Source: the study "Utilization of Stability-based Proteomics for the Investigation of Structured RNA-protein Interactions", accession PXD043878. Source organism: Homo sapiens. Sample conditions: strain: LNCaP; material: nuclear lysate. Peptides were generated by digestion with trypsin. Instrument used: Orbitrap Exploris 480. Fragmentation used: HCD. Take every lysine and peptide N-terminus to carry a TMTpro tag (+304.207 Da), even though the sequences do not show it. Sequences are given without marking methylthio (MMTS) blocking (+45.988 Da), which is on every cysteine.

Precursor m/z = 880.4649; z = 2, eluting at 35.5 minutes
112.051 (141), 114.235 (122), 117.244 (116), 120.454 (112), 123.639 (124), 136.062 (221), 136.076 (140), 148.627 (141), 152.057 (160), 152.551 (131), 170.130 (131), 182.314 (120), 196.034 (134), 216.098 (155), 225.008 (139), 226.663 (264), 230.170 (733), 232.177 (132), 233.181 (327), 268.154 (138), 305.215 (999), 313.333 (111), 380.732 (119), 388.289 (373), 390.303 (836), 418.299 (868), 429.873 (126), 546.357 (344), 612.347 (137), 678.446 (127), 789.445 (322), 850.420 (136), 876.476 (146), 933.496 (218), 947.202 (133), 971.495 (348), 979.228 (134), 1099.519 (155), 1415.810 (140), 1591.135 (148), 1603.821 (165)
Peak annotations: 678.446 is y(3)+; 971.495 is y(6)+; 418.299 is b(1)+; 546.357 is b(2)+; 789.445 is b(4)+; 876.476 is b(5)+; 933.496 is b(6)+; 390.303 is a(1)+; 305.215 is whole tag
Leading candidate: IQQDSGCKVQ - near certain, 99%
Modified residues: only the fixed ones | Elemental formula: C61[13C]14H128N16[15N]4O23S2 | Monoisotopic mass: 1758.9254 Da | Precursor mass error: -5.7 ppm | Share of listed intensity explained: 43% | Cleavages seen: 6 of 9 | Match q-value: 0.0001 | Peptide ends: one end was not made by the enzyme